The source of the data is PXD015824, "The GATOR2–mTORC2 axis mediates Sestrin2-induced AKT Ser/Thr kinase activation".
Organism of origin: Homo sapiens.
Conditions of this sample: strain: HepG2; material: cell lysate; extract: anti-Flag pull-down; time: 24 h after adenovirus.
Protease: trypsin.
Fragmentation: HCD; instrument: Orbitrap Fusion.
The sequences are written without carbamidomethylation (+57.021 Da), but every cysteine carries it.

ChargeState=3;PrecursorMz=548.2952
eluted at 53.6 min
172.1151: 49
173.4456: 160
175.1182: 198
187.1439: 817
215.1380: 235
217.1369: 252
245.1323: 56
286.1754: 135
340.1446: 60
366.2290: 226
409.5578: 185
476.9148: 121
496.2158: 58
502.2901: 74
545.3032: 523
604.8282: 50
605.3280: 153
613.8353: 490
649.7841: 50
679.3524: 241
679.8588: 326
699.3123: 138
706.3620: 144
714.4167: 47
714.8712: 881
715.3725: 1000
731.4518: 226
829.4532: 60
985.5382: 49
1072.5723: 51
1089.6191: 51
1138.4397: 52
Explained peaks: [(175.1182, "y1"), (187.1439, "a2"), (215.1380, "b2"), (286.1754, "b3"), (340.1446, "internal AMH"), (366.2290, "y6^2"), (476.9148, "y13^3"), (545.3032, "y10^2"), (604.8282, "y11-H2O^2"), (613.8353, "y11^2"), (679.3524, "y12^2"), (679.8588, "y12^2 iso1"), (706.3620, "y13-NH3^2"), (714.8712, "y13^2"), (715.3725, "y13^2 iso1"), (731.4518, "y6"), (829.4532, "y7-NH3"), (985.5382, "y9-NH3"), (1072.5723, "y10-NH3")]
Assignment: TIAMHSGVDTSVLRR (prob. 0.90)
Monoisotopic mass: 1641.8621 Da; Error: +1.0 ppm; Matched intensity: 81%; Backbone bonds with an ion: 6 of 14; Protein match: Sestrin-2 (SESN2, P58004); Peptide ends: one end was not made by the enzyme; Order not fixed by the main ion series: T1-I2, S6-D9, T10-R14